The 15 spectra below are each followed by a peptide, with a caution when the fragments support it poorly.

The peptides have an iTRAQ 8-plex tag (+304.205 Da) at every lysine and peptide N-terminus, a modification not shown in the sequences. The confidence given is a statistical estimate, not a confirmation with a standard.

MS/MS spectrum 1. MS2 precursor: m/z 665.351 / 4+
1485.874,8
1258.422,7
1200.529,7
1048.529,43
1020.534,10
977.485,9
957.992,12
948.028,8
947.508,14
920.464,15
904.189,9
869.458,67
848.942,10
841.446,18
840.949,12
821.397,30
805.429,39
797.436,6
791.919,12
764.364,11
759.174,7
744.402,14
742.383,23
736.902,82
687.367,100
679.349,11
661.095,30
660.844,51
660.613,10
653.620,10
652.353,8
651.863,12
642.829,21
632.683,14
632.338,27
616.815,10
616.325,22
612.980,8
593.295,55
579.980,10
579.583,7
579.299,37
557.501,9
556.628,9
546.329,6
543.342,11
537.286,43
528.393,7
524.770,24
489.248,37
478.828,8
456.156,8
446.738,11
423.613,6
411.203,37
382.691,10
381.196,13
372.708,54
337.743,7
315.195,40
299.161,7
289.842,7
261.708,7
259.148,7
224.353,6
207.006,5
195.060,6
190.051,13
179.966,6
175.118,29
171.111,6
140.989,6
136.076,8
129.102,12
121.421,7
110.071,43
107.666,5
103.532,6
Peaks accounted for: 175.12 -> y1; 579.30 -> y5; 764.36 -> y7; 382.69 -> y7^2+; 920.46 -> y8; 1048.53 -> y9; 524.77 -> y9^2+; 642.83 -> y11^2+; 957.99 -> y16^2+; 948.03 -> b14^2+; 632.34 -> b14^3+; 797.44 -> b12-17^2+; 660.84 -> prec-18^4+; 661.10 -> prec-17^4+; 110.07 -> immonium H
Best match: GAIPTQNQLM(ox)HVQRANVAM(ox)SR 0.35 or something unlisted 0.65

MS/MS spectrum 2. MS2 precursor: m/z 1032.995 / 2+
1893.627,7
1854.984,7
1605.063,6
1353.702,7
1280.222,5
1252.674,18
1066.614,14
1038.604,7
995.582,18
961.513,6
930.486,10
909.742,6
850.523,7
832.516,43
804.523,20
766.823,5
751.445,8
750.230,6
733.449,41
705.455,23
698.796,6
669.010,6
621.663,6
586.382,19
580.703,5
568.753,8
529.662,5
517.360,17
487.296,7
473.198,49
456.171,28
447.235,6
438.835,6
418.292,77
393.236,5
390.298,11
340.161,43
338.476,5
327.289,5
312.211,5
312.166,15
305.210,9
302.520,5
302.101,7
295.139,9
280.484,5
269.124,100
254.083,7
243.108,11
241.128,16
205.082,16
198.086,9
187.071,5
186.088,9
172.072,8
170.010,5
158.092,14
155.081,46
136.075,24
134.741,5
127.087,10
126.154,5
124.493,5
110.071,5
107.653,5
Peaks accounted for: 205.08 -> y2; 473.20 -> y5; 418.29 -> b1; 517.36 -> b2; 930.49 -> b5; 187.07 -> y2-18; 302.10 -> y3-17; 456.17 -> y5-17; 586.38 -> b3-98; 733.45 -> b4-98; 832.52 -> b5-98; 995.58 -> b6-98; 1066.61 -> b7-98; 1252.67 -> b9-98; 390.30 -> a1; 127.09 -> int PG-28; 155.08 -> int PG; 243.11 -> int GNA; 269.12 -> int PGN; 340.16 -> int PGNA; 136.08 -> immonium Y; 305.21 -> tag ion
Best match: LVS(ph)FVYAADEIPGNAD 0.99
Monoisotopic mass: 2063.9760 Da | From protein: Pyruvate kinase (PK3, Q2TSW8) | Position in protein: 528-543

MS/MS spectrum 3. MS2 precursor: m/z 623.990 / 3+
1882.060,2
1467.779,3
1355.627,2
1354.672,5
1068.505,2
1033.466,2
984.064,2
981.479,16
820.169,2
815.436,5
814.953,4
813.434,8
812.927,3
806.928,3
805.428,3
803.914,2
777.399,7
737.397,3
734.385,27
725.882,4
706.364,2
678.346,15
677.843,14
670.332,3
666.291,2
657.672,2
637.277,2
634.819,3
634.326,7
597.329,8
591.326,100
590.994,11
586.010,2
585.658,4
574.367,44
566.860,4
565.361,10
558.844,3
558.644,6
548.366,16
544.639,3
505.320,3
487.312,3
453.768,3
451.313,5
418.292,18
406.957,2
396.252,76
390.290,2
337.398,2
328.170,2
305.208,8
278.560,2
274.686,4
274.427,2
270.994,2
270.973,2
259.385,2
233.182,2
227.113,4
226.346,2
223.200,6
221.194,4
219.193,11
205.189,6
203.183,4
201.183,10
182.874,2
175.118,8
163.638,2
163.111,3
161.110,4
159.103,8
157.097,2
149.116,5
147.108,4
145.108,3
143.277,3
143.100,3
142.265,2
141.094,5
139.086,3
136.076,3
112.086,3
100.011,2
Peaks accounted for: 451.31 -> y1; 548.37 -> y2; 274.69 -> y2^2+; 396.25 -> y4^2+; 453.77 -> y5^2+; 418.29 -> b1; 505.32 -> b2; 634.33 -> y8-98^2+; 1354.67 -> y9-98; 677.84 -> y9-98^2+; 487.31 -> b2-18; 737.40 -> b4-98; 981.48 -> b6-98; 1068.51 -> b7-98; 591.33 -> prec-98^3+; 112.09 -> immonium R-17; 136.08 -> immonium Y; 305.21 -> tag ion; 678.35 -> y9-98^2+ iso1
Best match: ISYS(ph)EDSRPK 0.60 or something unlisted 0.40

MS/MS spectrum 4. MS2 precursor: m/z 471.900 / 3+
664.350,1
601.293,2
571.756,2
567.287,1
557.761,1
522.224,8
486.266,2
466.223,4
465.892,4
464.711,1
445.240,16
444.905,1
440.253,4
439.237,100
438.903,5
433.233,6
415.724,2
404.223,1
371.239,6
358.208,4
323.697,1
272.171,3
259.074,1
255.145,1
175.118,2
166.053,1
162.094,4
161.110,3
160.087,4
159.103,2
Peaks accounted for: 175.12 -> y1; 272.17 -> y2; 371.24 -> y3; 486.27 -> y4; 601.29 -> y5; 255.15 -> y2-17; 466.22 -> prec-17^3+
Best match: VLES(ph)DDVPR 0.70 or something unlisted 0.30

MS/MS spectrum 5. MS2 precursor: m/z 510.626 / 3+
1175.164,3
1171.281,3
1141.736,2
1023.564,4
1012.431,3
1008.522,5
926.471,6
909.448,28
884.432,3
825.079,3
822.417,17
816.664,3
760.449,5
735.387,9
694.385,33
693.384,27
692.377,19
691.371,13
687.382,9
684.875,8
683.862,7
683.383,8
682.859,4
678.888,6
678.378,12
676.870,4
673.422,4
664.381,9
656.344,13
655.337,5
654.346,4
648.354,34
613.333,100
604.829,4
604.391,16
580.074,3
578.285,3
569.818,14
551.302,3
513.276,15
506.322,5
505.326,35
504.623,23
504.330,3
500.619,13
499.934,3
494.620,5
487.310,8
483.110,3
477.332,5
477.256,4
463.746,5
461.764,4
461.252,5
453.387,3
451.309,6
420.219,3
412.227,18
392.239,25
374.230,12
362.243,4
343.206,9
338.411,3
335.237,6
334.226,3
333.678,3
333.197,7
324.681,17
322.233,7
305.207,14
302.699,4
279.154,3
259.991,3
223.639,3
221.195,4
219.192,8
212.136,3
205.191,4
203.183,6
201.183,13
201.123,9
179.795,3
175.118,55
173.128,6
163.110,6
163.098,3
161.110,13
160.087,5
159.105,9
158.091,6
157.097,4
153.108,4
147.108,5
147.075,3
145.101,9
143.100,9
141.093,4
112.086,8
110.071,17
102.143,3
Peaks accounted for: none
Best match: unassigned

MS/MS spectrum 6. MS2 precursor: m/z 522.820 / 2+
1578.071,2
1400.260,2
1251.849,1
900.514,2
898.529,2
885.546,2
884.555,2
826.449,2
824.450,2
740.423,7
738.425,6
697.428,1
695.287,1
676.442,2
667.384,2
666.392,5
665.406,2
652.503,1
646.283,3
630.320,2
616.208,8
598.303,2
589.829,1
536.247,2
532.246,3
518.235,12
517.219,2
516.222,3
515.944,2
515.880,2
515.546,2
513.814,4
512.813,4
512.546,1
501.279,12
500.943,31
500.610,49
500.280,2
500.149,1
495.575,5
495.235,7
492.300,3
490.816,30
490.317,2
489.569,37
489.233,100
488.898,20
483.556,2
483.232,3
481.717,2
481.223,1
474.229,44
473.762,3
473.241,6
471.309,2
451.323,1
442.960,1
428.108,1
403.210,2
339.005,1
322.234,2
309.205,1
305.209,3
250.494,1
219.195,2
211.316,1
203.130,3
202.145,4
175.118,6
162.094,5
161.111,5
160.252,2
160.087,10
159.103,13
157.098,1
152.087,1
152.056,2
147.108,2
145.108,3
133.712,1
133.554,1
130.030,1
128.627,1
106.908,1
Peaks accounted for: none
Best match: not identified

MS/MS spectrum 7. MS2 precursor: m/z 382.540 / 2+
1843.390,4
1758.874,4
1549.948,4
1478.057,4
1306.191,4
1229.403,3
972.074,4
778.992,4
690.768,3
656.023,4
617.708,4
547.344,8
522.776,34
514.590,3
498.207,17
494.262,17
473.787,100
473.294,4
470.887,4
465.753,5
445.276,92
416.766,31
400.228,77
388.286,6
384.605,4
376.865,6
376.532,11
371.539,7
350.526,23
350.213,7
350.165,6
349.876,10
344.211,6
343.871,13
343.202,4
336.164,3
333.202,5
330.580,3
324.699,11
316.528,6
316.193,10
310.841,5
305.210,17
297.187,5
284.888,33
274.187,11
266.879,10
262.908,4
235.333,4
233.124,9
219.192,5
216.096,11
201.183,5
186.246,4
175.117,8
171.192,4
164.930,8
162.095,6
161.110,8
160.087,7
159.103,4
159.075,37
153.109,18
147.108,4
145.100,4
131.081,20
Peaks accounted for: none
Best match: unknown

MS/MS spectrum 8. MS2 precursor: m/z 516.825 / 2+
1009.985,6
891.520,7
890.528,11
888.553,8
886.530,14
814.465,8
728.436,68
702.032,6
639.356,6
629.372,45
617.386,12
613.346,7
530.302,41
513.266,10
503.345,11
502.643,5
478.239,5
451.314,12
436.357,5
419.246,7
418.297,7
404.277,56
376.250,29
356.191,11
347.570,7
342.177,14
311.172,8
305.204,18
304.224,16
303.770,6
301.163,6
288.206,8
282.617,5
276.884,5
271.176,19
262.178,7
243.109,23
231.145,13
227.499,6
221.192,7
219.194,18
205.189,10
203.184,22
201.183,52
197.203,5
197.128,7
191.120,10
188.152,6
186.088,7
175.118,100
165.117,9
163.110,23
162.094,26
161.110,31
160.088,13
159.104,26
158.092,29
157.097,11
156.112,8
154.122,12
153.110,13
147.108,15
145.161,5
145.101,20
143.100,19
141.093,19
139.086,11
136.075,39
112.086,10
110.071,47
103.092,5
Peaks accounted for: 175.12 -> y1; 288.21 -> y2; 530.30 -> y5; 629.37 -> y6; 404.28 -> b1; 503.35 -> b2; 617.39 -> b4; 158.09 -> y1-17; 271.18 -> y2-17; 513.27 -> y5-17; 728.44 -> b5-17; 243.11 -> int GGQ; 342.18 -> int VGGQ; 356.19 -> int GGQL; 112.09 -> immonium R-17
Best match: VVGGQLR 0.50 or something unlisted 0.50

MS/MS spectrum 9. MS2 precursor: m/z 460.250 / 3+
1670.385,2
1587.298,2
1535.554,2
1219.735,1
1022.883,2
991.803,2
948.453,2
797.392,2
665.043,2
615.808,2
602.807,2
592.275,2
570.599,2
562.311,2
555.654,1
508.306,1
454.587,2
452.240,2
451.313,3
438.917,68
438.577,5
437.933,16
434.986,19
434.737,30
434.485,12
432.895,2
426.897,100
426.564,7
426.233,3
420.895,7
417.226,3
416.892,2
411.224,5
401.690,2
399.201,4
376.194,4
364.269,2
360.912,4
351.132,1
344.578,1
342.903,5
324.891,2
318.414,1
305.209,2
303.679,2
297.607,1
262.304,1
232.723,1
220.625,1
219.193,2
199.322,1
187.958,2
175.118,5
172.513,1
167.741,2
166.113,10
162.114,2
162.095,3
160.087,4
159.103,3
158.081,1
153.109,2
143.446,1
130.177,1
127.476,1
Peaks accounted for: none
Best match: no reliable match

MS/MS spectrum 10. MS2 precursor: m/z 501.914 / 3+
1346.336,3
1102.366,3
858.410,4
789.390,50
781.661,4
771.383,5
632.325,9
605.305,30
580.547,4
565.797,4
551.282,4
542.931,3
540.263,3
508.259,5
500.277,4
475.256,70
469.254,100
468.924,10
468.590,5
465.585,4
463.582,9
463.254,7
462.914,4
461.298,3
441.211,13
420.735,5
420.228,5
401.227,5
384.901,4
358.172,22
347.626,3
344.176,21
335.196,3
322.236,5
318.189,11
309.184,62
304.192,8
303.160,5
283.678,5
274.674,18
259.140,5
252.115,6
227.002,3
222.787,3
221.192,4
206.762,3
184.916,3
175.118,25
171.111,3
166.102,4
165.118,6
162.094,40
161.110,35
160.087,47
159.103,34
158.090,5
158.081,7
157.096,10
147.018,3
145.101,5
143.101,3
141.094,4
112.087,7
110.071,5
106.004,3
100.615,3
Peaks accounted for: 175.12 -> y1; 508.26 -> y4; 605.31 -> y5; 303.16 -> y5^2+; 789.39 -> y7; 274.67 -> b2^2+; 358.17 -> b3^2+; 158.09 -> y1-17; 259.14 -> y2-17; 771.38 -> y7-18; 858.41 -> y8-98; 309.18 -> b3-98^2+; 401.23 -> b5-98^2+; 441.21 -> b5-18^2+; 500.28 -> b7-98^2+; 540.26 -> b7-18^2+; 565.80 -> b8-98^2+; 469.25 -> prec-98^3+; 112.09 -> immonium R-17
Best match: SRS(ph)PSPTMTR 0.95
Monoisotopic mass: 1502.7219 Da | From protein: WW domain-containing protein (PHATRDRAFT_49065, B7G9D5) | Position in protein: 67-76

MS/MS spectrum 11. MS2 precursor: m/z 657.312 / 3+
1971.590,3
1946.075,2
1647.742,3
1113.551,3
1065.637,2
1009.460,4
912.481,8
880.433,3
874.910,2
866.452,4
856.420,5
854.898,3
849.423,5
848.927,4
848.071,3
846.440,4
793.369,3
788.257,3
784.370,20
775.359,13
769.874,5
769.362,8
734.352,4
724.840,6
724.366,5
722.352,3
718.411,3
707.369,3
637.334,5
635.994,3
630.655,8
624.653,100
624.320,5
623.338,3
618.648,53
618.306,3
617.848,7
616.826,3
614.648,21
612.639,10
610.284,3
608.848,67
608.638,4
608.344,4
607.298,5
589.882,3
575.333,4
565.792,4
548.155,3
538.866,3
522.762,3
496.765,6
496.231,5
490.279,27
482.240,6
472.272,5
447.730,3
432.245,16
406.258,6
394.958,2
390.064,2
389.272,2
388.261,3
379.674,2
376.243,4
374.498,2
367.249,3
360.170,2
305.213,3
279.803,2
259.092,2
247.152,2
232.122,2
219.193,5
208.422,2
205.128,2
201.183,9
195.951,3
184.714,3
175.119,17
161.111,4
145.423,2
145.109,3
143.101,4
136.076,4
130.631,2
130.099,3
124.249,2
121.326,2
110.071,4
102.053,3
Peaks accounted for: 175.12 -> y1; 432.25 -> y8^2+; 496.77 -> y9^2+; 406.26 -> b1; 637.33 -> b4; 724.37 -> b5; 718.41 -> y6-17; 846.44 -> y8-17; 618.31 -> y12-98^2+; 880.43 -> b7-98; 1009.46 -> b8-98; 849.42 -> b15-98^2+; 624.65 -> prec-98^3+; 102.05 -> immonium E; 305.21 -> tag ion
Best match: TSSGSS(ph)SEAGGSLFRR 0.35 or TSSGSSS(ph)EAGGSLFRR 0.30 or TSSGS(ph)SSEAGGSLFRR 0.05 or something unlisted 0.30
These differ only in where the modification sits.

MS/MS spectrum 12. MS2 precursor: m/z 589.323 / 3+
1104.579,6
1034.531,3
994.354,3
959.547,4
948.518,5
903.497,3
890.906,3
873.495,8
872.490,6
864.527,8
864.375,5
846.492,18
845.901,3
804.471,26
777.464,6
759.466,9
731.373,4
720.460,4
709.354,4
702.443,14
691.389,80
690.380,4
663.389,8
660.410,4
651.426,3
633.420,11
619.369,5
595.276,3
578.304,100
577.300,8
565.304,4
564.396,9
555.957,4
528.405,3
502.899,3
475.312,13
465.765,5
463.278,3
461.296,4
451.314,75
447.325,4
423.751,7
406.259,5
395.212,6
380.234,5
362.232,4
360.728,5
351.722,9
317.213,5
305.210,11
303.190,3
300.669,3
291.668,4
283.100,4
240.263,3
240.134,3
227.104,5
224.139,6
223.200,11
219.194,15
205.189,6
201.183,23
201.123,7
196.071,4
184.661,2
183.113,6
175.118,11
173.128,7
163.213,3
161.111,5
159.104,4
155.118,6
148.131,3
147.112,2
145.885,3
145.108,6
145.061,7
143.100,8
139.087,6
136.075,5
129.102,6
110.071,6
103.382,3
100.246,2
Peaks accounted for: 451.31 -> y1; 564.40 -> y2; 406.26 -> b1; 463.28 -> b2; 578.30 -> b3; 691.39 -> b4; 804.47 -> b5; 948.52 -> b7; 633.42 -> y3-98; 317.21 -> y3-98^2+; 360.73 -> y4-98^2+; 777.46 -> y5-98; 873.50 -> b6-18; 1104.58 -> b9-98; 663.39 -> a4; 145.06 -> int SG; 173.13 -> int LS-28; 183.11 -> int LS-18; 201.12 -> int LS; 305.21 -> tag ion
Best match: TGDILSGSS(ph)LK 0.70 or TGDILSGS(ph)SLK 0.25
These differ only in where the modification sits.

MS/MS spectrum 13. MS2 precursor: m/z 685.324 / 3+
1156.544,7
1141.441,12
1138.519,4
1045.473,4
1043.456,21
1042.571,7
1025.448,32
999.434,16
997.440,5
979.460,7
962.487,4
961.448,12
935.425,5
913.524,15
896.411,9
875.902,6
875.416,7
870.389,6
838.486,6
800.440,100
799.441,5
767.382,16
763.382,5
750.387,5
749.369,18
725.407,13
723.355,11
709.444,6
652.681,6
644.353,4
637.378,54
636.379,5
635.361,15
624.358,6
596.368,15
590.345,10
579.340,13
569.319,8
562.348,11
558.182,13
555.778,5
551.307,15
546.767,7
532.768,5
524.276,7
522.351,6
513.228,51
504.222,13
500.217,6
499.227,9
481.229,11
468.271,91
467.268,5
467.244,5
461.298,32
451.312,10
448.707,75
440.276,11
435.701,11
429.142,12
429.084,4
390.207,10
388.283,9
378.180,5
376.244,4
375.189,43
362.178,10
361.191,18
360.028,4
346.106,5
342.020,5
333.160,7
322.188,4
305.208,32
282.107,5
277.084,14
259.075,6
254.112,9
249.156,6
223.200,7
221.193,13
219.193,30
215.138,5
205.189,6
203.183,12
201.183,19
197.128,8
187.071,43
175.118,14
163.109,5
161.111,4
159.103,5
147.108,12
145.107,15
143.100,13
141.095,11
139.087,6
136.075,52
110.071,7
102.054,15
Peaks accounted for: 637.38 -> y3; 800.44 -> y4; 913.52 -> y5; 1042.57 -> y6; 468.27 -> b1; 569.32 -> b2; 1141.44 -> b6; 187.07 -> y2-18; 551.31 -> b2-18; 767.38 -> b4-98; 1043.46 -> b6-98; 1156.54 -> b7-98; 440.28 -> a1; 725.41 -> int YKE; 838.49 -> int EIYK; 102.05 -> immonium E; 136.08 -> immonium Y; 305.21 -> tag ion
Best match: YTS(ph)EM(ox)EIYKEG 0.95
Monoisotopic mass: 2052.9576 Da | From protein: HMG box domain-containing protein (PTTT1_LOCUS4182, A0A8J9TDQ7) | Position in protein: 119-129

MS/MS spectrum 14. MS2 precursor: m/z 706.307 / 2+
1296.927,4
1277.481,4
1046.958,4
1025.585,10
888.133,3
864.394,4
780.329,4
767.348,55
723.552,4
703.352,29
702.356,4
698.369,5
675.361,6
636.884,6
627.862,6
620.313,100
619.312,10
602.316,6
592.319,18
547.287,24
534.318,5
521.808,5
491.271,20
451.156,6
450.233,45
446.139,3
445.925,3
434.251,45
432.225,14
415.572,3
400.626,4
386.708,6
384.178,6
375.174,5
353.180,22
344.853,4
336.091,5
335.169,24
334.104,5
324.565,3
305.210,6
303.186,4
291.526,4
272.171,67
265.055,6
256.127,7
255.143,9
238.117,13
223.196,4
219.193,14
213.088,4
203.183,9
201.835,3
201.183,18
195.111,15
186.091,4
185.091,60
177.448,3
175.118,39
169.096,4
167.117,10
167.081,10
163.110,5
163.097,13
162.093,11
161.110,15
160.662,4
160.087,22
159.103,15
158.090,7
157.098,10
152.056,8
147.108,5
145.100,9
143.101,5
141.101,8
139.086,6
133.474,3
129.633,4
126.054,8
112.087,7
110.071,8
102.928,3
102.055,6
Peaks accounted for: none
Best match: no peptide assigned

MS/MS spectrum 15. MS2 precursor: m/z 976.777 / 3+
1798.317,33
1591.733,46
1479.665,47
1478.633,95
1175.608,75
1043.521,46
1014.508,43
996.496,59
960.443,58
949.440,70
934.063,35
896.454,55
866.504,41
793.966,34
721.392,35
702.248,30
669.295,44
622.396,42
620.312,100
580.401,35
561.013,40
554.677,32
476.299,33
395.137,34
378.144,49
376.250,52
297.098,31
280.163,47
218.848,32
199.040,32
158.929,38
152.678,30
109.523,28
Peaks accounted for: 960.44 -> y9; 669.30 -> y12^2+; 376.25 -> b1; 949.44 -> b7; 1478.63 -> b12; 1591.73 -> b13; 896.45 -> y9-64; 620.31 -> y12-98^2+
Best match: AGSNADELDDEGIPVT(ph)PAVM(ox)GNAER 0.60 or something unlisted 0.40

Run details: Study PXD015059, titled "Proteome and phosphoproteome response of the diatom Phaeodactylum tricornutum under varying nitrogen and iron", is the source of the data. Species sampled: Phaeodactylum tricornutum. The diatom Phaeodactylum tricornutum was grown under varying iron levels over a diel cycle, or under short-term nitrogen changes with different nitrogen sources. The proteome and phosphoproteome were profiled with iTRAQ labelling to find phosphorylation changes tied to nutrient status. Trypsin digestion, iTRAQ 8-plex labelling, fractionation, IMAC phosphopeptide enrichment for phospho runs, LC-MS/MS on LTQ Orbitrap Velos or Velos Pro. Proteolysis was carried out with trypsin. What were the spectra measured on? LTQ Orbitrap Velos.